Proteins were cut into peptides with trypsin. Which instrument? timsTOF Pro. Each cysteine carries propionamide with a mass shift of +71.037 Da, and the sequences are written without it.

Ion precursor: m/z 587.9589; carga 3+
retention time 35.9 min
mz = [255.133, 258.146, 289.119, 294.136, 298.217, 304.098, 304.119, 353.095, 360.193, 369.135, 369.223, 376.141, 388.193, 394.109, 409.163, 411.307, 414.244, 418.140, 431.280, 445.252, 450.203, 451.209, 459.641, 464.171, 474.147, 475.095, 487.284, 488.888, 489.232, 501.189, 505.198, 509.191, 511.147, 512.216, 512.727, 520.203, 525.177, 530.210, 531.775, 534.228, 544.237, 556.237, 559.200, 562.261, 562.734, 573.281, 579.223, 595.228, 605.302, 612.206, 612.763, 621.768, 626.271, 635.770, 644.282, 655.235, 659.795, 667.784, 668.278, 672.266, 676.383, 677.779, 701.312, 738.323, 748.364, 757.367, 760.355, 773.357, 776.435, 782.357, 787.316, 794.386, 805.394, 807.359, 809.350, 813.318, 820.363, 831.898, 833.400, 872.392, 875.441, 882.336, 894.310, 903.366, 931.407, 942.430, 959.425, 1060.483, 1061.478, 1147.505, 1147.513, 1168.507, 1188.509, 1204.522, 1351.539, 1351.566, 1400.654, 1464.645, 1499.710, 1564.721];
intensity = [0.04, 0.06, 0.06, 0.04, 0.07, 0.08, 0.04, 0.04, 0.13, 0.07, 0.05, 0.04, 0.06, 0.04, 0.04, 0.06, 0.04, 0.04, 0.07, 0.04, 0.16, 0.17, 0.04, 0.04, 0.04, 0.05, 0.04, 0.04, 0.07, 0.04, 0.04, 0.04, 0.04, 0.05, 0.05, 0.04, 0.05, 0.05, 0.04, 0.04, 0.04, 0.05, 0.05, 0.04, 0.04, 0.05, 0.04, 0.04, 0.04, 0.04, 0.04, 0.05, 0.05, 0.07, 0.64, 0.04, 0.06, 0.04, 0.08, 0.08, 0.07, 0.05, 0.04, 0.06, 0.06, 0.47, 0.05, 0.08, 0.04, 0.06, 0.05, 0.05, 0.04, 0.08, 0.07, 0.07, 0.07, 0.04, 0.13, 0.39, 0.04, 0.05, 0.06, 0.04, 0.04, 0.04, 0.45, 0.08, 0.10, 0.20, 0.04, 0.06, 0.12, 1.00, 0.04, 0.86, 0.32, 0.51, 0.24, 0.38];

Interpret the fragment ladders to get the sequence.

For precursor m/z 587.9589 and charge 3+: neutral mass 1760.855 Da.

Start at 19.018 (water plus a proton) and follow the y series from the C-terminus:
y? 450.203: +431.185 = a gap of unknown composition
y? 644.282: +194.079 = a gap that could be G + H
y? 757.367: +113.085 = L/I
y? 872.392: +115.025 = D
y? 959.425: +87.033 = S
y? 1060.483: +101.058 = T
y? 1147.505: +87.022 = S
y? 1204.522: +57.017 = G
y? 1351.566: +147.044 = M(+15.99)
y? 1464.645: +113.079 = L/I
The gap from the last y ion to the whole peptide (MH+) is 297.22, which corresponds to a gap of unknown composition

That gives <297.22>LM(ox)GSTSDL<194.079><431.185>; these steps do not settle the rest. Any L could be I.

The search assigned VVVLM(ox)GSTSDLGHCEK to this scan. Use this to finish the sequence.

297.22 = VVV (calculated 297.205)
194.079 = GH (calculated 194.080)
431.185 = C(pam)EK (calculated 431.184)
Whole peptide: calculated 1760.844 Da, measured 1760.855.

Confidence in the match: 0.99
Explained peaks: y3 at 450.203 | y4 2+ at 294.136 | y5 at 644.282 | y6 at 757.367 | y7 at 872.392 | y8 at 959.425 | y9 at 1060.483 | y10 at 1147.505 | y11 at 1204.522 | y12 at 1351.566 | y13 at 1464.645 | y13 3+ at 488.888 | y14 2+ at 782.357 | y15 2+ at 831.898 | b3 at 298.217 | y2-H2O at 258.146 | y5-H2O at 626.271 | y13-CH4SO at 1400.654 | y14-CH4SO at 1499.710 | y14-H2O 2+ at 773.357 | internal CE at 304.098 | internal VLM(ox) at 360.193 | internal GHC at 369.135 | y9 M+1 at 1061.478